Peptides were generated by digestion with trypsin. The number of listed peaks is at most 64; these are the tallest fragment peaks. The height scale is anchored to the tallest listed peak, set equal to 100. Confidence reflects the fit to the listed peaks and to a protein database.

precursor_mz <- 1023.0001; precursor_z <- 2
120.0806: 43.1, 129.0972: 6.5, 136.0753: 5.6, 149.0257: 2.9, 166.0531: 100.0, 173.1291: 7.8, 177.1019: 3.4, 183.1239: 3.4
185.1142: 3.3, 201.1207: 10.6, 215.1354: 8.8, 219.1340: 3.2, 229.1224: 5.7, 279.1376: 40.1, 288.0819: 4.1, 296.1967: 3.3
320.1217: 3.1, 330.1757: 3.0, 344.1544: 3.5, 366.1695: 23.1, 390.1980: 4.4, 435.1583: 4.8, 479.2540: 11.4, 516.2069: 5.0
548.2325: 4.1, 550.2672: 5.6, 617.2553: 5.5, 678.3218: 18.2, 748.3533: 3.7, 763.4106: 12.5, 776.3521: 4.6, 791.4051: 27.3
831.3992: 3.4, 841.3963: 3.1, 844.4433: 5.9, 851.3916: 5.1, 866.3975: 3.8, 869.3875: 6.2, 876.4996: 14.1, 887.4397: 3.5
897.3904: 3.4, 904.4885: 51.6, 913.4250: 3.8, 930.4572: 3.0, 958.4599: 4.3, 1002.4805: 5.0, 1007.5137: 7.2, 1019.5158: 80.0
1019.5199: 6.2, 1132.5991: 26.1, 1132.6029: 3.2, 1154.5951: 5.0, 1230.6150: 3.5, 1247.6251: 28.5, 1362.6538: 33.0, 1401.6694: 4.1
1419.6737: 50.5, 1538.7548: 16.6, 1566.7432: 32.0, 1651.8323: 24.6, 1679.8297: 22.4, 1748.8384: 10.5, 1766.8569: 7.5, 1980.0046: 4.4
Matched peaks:
* 120.0806 = imm F
* 136.0753 = imm Y
* 166.0531 = y1
* 279.1376 = y2
* 288.0819 = internal-DDG
* 320.1217 = internal-DGF
* 366.1695 = y3
* 479.2540 = y4
* 550.2672 = b4
* 678.3218 = b5
* 763.4106 = a6
* 791.4051 = b6
* 876.4996 = a7
* 904.4885 = b7
* 1002.4805 = b8-NH3
* 1019.5158 = b8
* 1132.5991 = b9
* 1247.6251 = b10
* 1362.6538 = b11
* 1401.6694 = b12-H2O
* 1419.6737 = b12
* 1538.7548 = a13
* 1566.7432 = b13
* 1651.8323 = a14
* 1679.8297 = b14
* 1748.8384 = b15-H2O
* 1766.8569 = b15
Hits:
- RTEYQLLDIDDGFLSLM[+15.9949], probability 99%
PTMs: oxidation on M17
Matched intensity: 80%
Backbone bonds with an ion: 13 of 16
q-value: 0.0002
Neutral mass: 2043.986 Da
Residues whose order the peaks leave open: R1-Y4